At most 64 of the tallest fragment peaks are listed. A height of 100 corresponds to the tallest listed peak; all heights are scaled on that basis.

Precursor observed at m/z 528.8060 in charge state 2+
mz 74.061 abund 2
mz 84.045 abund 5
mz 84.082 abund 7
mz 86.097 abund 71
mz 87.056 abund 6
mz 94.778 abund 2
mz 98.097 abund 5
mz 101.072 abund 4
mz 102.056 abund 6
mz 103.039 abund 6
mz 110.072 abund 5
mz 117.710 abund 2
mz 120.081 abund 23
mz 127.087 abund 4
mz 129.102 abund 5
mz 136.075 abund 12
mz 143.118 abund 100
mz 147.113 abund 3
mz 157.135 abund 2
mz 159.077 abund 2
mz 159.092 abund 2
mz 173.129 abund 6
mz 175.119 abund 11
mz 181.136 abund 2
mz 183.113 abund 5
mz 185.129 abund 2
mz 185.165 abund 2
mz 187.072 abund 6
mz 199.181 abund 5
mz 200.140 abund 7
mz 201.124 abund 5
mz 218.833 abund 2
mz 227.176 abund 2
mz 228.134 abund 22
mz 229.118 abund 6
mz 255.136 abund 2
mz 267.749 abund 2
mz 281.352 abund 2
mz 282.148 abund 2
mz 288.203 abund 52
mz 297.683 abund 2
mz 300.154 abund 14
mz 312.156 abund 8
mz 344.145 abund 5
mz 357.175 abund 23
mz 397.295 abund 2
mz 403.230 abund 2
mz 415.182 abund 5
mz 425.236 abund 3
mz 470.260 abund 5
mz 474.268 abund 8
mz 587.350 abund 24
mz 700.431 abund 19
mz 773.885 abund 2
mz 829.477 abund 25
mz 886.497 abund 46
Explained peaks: y(1) 175.119, y(2) 288.203, y(3) 403.230, y(4) 474.268, y(5) 587.350, y(6) 700.431, y(7) 829.477, y(8) 886.497, b(2) 228.134, b(3) 357.175, b(4) 470.260, a(1) 143.118, a(2) 200.140, int LA-28 157.135, int GE-28 159.077, int LA 185.129, int GE 187.072, int LL-28 199.181, int DI-28 201.124, int LL 227.176, int DI 229.118, int GEL 300.154, immonium E-18 84.045, immonium L/I 86.097, immonium E 102.056
Suggested sequence: [+57.0215]-LGELLADIR (prob. 85%)
Molecular formula: C46H81N13O15
Monoisotopic mass: 1055.5975 Da
Precursor mass error: -0.1 ppm
Backbone bonds with an ion: 8 of 8
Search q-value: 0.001
Taxon: Pseudomonas aeruginosa
Observed mass: 1055.597 Da
Stretches of unproven order: none

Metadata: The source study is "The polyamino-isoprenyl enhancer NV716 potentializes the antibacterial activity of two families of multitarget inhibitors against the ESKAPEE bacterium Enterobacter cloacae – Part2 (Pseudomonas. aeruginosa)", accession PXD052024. Sampled organism(s): Pseudomonas aeruginosa BWHPSA046. Lysate (1 mg/mL) incubated with CyC32yne 200 µM or DMSO overnight; click reaction with desthiobiotin-PEG3-azide; acetone precipitation; streptavidin enrichment; in-gel trypsin digestion; nanoLC-MS/MS on Q Exactive Plus (HCD). Sample details: strain: PAO1; material: total cell lysate; extract: streptavidin enrichment of desthiobiotin-clicked proteins. Proteins were digested with trypsin. Instrument of acquisition: Q Exactive Plus. Fragment peaks have been charge-reduced to 1+ wherever their charge could be determined.